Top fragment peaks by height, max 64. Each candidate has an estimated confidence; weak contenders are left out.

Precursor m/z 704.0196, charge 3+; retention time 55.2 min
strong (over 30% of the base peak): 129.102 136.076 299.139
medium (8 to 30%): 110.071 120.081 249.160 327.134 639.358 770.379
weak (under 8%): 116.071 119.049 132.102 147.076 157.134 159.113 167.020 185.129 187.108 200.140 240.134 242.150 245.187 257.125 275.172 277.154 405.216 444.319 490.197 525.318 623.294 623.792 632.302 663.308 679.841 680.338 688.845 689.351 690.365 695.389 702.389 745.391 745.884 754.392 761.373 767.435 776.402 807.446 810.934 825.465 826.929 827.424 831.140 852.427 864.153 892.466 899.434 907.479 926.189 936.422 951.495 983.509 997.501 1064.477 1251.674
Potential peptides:
* YYYIQQDTKGDYQKALL | very high, 99%
Formula: C98H144N22O30
Share of listed intensity explained: 55%
Bond coverage: 7 of 16
Neutral mass: 2109.037 Da
Matched peaks:
132.102 y1+
245.187 y2+
444.319 y4+
690.365 y12++
754.392 y13++
810.934 y14++
892.466 y15++
327.134 b2+
490.197 b3+
745.391 y13-H2O++
745.884 y13-NH3++
299.139 a2+
157.134 int(AL-CO)
185.129 int(AL)
200.140 int(KA)
242.150 int(IQ)
249.160 int(YI-CO)
257.125 int(QQ)
277.154 int(YI)
405.216 int(YIQ)
136.076 imm Y

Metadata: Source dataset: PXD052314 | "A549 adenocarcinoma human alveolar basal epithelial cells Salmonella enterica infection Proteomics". The study covers Escherichia coli and Homo sapiens. The sample: strain: A549; material: cells. The peptides were measured without protease digestion. Instrument used: Orbitrap Exploris 480. Fragmentation used: HCD.